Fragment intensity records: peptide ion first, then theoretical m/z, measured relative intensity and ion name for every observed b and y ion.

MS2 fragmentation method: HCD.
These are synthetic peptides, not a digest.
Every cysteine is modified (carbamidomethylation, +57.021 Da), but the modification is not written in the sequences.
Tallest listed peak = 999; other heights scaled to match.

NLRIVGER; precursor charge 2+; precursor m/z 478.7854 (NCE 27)
175.1190 969 y1
228.1343 140 b2
361.1830 190 y3
365.2219 70 y6(2+)
384.2354 130 b3
421.7640 60 y7(2+)
460.2514 240 y4
497.3195 70 b4
573.3355 340 y5
596.3879 250 b5
653.4093 110 b6
782.4519 999 b7

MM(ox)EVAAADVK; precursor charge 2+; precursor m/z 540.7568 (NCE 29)
147.1128 220 y1
246.1812 519 y2
279.0832 480 b2
361.2082 90 y3
408.1258 300 b3
432.2453 130 y4
475.2366 230 y9(2+)
503.2824 180 y5
507.1942 130 b4
574.3195 619 y6
578.2313 40 b5
649.2684 20 b6
673.3879 370 y7
802.4305 999 y8
835.3325 50 b8
949.4659 180 y9

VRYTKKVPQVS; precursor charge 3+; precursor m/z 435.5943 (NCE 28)
106.0499 210 y1
205.1183 150 y2
256.1768 10 b2
388.7425 60 b6(2+)
438.2767 160 b7(2+)
486.8031 40 b8(2+)
520.2878 20 b4
550.8324 999 b9(2+)
600.3666 300 b10(2+)
648.3828 40 b5
776.4777 20 b6
875.5461 50 b7

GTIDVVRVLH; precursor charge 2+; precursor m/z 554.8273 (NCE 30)
156.0768 999 y1
159.0764 180 b2
269.1608 140 y2
272.1605 70 b3
361.7372 130 y6(2+)
368.2292 60 y3
371.2163 80 b7(2+)
387.1874 180 b4
419.2507 100 y7(2+)
475.7927 509 y8(2+)
486.2558 60 b5
524.3303 150 y4
526.3166 120 y9(2+)
623.3987 440 y5
722.4672 310 y6
741.4254 90 b7
837.4941 829 y7
840.4938 210 b8
950.5782 170 y8
953.5778 609 b9

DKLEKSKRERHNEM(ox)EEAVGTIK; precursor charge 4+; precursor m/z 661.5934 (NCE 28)
147.1128 111 y1
720.0393 222 y18(3+)
763.0535 333 y19(3+)
795.3923 111 b20(3+)
800.7482 999 y20(3+)

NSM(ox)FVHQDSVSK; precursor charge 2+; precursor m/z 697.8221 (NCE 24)
234.1448 599 y2
349.1176 200 b3
420.2453 400 y4
496.1860 200 b4
597.2846 400 y10(2+)
640.8006 400 y11(2+)
663.3308 200 y6
800.3897 999 y7
899.4581 400 y8
975.3989 200 b8
1046.5265 400 y9
1161.4994 200 b10

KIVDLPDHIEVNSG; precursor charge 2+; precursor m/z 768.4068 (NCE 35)
163.0713 291 y2
242.1863 416 b2
277.1143 375 y3
341.2547 416 b3
456.2816 375 b4
459.7558 999 b8(2+)
505.2253 42 y5
569.3657 416 b5
580.8192 916 b10(2+)
618.3093 42 y6
630.3533 208 b11(2+)
687.3748 167 b12(2+)
755.3682 167 y7
781.4454 416 b7
918.5043 458 b8
967.4479 250 y9
1031.5884 208 b9
1080.5320 167 y10
1160.6310 208 b10
1195.5590 83 y11
1259.6995 42 b11
1294.6273 167 y12

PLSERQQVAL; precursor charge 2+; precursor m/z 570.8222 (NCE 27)
132.1019 90 y1
203.1390 200 y2
211.1441 260 b2
298.1761 50 b3
302.2074 40 y3
356.1928 10 b6(2+)
420.2221 879 b7(2+)
427.2187 20 b4
430.2660 10 y4
469.7563 999 b8(2+)
505.2749 779 b9(2+)
522.2958 10 y9(2+)
583.3198 40 b5
711.3784 60 b6
714.4257 50 y6
839.4370 240 b7
843.4683 40 y7
930.5003 639 y8
938.5054 240 b8
1009.5425 90 b9
1043.5844 160 y9

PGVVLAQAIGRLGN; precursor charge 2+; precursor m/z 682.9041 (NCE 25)
133.0608 50 y1
155.0815 260 b2
190.0822 30 y2
254.1499 759 b3
303.1663 140 y3
353.2183 929 b4
459.2674 190 y4
466.3024 709 b5
516.2889 829 y5
531.8246 759 b11(2+)
537.3395 509 b6
556.3328 20 y11(2+)
588.3666 500 b12(2+)
616.8773 380 b13(2+)
629.3729 509 y6
665.3981 340 b7
700.4100 629 y7
736.4352 330 b8
828.4686 689 y8
849.5193 320 b9
899.5057 999 y9
906.5407 80 b10
1012.5898 699 y10
1062.6418 110 b11
1111.6582 320 y11
1175.7260 10 b12
1210.7267 40 y12
1267.7480 50 y13

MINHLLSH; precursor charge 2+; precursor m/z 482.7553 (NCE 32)
156.0768 999 y1
243.1088 160 y2
245.1318 40 b2
303.6715 40 y5(2+)
356.1928 80 y3
359.1747 10 b3
360.6930 100 y6(2+)
405.2206 10 b7(2+)
417.2350 40 y7(2+)
469.2769 80 y4
496.2337 40 b4
606.3358 60 y5
609.3177 70 b5
720.3787 100 y6
722.4018 30 b6
809.4338 70 b7
833.4628 30 y7